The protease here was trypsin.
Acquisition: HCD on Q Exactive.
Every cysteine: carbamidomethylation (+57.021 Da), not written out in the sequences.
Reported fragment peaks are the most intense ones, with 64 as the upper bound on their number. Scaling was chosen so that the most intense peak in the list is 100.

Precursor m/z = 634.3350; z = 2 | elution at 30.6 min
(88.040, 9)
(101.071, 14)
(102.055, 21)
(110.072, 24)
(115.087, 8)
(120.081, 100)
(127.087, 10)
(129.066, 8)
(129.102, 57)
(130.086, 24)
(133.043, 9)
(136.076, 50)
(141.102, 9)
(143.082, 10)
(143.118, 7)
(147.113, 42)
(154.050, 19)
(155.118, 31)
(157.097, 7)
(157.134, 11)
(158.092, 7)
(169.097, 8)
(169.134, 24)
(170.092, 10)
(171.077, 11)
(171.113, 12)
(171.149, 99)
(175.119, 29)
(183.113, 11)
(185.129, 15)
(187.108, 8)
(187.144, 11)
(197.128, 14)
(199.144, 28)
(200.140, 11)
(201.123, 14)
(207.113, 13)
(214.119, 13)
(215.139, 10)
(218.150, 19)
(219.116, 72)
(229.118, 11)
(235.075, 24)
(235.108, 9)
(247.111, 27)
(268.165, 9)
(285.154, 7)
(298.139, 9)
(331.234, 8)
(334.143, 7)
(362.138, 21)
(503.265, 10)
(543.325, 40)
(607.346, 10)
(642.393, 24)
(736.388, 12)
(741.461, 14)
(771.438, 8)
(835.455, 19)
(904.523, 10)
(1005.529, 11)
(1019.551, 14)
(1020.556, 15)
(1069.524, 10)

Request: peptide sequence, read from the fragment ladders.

Charge 2+ and m/z 634.3350 put the neutral mass of the precursor at 1266.655 Da.

Beginning at water plus a proton (19.018), read the y ions from the C-terminus:
y1 147.113: +128.095 = K
y2 218.150: +71.037 = A
y3 331.234: +113.084 = L/I
y5 607.346: +276.112 = a gap that fits E + F (order open)
y6 736.388: +129.042 = E
y7 835.455: +99.067 = V
y9 1069.524: +234.069 = a gap that fits M(+15.99) + S (order open)
Difference between MH+ and the last y ion: 198.14 = a gap consistent with V + V

So far the sequence reads [gap 198.14][gap 234.069]VE[gap 276.112]LAK, with masses in place of the unread parts. Read L as L or I.

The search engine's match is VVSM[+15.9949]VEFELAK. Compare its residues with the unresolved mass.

The gap of 198.14 is VV, calculated 198.137.
The gap of 234.069 is SM[+15.9949], calculated 234.067.
The gap of 276.112 is FE, calculated 276.111.
Calculated mass 1266.653 Da; observed 1266.655 Da.

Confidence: 99%
Interpreted peaks: 147.113: y1; 218.150: y2; 331.234: y3; 607.346: y5; 736.388: y6; 835.455: y7; 1069.524: y9; 199.144: b2; 129.102: y1-H2O; 130.086: y1-NH3; 200.140: y2-H2O; 201.123: y2-NH3; 1005.529: y9-CH4SO; 268.165: b3-H2O; 171.149: a2; 334.143: int VSM[+15.9949]; 102.055: E immonium; 120.081: F immonium
Probably mixed in: M[+15.9949]VDYVVPTGIR [z=2] - 175.119: y1; 247.111: b2; 362.138: b3; 543.325: y5; 642.393: y6; 741.461: y7; 904.523: y8; 1019.551: y9